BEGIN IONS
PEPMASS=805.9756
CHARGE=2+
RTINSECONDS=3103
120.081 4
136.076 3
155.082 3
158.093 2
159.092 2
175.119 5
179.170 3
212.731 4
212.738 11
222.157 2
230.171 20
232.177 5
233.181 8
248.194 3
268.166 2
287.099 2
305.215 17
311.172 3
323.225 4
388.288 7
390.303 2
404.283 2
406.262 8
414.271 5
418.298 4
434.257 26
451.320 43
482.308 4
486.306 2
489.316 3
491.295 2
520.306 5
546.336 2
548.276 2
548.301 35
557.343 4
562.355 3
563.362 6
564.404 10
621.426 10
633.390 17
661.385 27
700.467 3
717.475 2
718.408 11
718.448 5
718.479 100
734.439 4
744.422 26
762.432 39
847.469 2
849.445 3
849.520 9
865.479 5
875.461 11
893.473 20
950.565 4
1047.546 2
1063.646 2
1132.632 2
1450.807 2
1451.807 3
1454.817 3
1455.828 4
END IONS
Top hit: (tmtpro)-ENLTMPGLK(tmtpro), very strong, 99%
PTMs: a TMTpro tag on the N-terminus and a TMTpro tag on K9
Calculated monoisotopic mass: 1609.9359 Da
Error: +0.5 ppm
Share of listed intensity explained: 72%
Cleavages seen: 8 of 8
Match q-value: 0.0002
Observed mass: 1609.937 Da
Order taken from the database: none
Explained peaks:
ion	m/z
int. PG	155.082
int. PGL	268.166
intact tag	305.215
a1+	406.262
b1+	434.257
y1+	451.320
a2+	520.306
b2+	548.301
y2+	564.404
y3+	621.426
a3+	633.390
b3+	661.385
y4-H2O+	700.467
y4+	718.479
a4+	734.439
b4-H2O+	744.422
b4+	762.432
y5+	849.520
a5+	865.479
b5-H2O+	875.461
b5+	893.473
y6+	950.565
b7+	1047.546
y7+	1063.646

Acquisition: organism=Rattus norvegicus. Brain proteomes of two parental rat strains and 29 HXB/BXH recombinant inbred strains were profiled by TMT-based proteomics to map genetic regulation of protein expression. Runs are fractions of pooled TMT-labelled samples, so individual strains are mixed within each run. Proteins were digested with trypsin. Tandem mass spectra were obtained on Orbitrap Fusion by means of HCD fragmentation.